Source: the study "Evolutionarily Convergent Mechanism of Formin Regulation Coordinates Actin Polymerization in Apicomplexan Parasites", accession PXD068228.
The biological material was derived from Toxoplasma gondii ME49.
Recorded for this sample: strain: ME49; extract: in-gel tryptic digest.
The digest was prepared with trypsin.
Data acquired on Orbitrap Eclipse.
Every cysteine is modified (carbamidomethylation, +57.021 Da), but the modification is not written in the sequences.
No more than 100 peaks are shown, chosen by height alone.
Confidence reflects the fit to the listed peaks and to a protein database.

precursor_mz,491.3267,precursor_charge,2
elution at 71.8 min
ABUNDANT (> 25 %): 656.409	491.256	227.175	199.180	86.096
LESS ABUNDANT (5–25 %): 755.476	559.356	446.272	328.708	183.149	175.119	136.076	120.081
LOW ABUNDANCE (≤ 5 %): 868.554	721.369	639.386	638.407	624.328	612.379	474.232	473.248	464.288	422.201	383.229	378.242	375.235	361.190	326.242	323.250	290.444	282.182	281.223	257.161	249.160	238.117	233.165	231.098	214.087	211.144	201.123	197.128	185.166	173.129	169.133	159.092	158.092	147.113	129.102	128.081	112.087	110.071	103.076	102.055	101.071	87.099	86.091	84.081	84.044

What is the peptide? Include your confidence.
  LLVPLATVR (confidence 99%)

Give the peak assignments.
86.096 -> imm L/I, 87.099 -> imm L/I 13C, 112.087 -> imm R-NH3, 158.092 -> y1-NH3, 169.133 -> internal VP-CO, 173.129 -> internal TV-CO, 175.119 -> y1, 183.149 -> internal PL-CO, 197.128 -> internal VP, 199.180 -> a2, 201.123 -> internal TV, 211.144 -> internal PL, 227.175 -> b2, 257.161 -> y2-NH3, 282.182 -> internal PLA, 326.242 -> b3, 328.708 -> y6++, 375.235 -> y3, 378.242 -> y7++, 383.229 -> internal PLAT, 446.272 -> y4, 559.356 -> y5, 639.386 -> y6-NH3, 656.409 -> y6, 755.476 -> y7, 868.554 -> y8

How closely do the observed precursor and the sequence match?
Calculated m/z: 491.3264; error: +0.6 ppm.

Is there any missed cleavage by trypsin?
It has none.

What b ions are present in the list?
b2 and b3.